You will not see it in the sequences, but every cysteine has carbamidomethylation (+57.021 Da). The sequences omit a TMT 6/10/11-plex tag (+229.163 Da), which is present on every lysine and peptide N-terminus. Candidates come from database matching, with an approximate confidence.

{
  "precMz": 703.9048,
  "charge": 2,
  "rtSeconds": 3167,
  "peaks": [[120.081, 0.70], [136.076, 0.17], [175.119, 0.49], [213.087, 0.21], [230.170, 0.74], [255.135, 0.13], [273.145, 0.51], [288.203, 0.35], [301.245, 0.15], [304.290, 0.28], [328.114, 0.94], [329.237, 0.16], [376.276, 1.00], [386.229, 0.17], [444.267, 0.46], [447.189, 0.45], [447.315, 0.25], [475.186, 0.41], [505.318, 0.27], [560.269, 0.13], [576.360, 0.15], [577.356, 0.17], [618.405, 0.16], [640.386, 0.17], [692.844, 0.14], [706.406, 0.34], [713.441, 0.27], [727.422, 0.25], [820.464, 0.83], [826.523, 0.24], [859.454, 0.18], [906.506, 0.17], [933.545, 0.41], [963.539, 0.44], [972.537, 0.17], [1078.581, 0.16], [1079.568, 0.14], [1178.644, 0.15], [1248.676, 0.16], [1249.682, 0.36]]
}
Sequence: VDGWATLFLR
ID confidence: very high, 99%
Mods: only the fixed ones
Formula: C64[13C]4H104N15[15N]O16
Share of listed intensity explained: 32%
Bonds covered: 7 of 9
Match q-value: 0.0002
Measured neutral mass: 1405.795 Da
Stretches of unproven order: W4-T6
Explained peaks:
  175.119 y1
  288.203 y2
  906.506 y7
  963.539 y8
  1078.581 y9
  329.237 b1
  444.267 b2
  859.454 b6
  972.537 b7
  301.245 a1
  120.081 F immonium
  230.170 whole tag

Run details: The sample was sourced from Rattus norvegicus. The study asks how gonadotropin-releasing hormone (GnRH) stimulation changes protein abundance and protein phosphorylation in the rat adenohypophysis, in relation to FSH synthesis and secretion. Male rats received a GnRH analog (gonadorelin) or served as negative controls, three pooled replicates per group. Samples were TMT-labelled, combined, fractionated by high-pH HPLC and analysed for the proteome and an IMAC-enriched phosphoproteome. Proteolysis was carried out with trypsin. The peptide ions were fragmented by HCD; the mass spectrometer was Q Exactive HF.